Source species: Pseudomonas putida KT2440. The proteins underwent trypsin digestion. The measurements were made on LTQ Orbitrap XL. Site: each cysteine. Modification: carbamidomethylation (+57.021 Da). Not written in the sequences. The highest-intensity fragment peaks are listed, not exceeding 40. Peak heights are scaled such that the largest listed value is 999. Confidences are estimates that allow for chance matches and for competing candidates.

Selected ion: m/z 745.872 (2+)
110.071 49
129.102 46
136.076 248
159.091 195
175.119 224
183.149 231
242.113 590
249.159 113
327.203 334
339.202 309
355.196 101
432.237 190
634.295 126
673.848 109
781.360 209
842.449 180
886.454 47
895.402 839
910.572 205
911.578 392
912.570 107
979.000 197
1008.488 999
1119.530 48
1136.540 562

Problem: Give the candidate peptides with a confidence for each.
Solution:
1. SGPLQLNFSDAWR, 99%

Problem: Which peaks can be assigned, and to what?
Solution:
159.09,imm(W)
175.12,y1
242.11,b3
327.20,a4
339.20,PLQ internal
355.20,b4
432.24,y3
634.30,y5
673.85,y11++
781.36,y6
895.40,y7
1008.49,y8
1119.53,y9-NH3
1136.54,y9

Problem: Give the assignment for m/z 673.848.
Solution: That peak, m/z 673.848, is y11++: the last 11 residues (PLQLNFSDAWR), charge 2+.

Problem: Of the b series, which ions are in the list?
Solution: b3 and b4.

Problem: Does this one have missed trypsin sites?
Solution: No, none.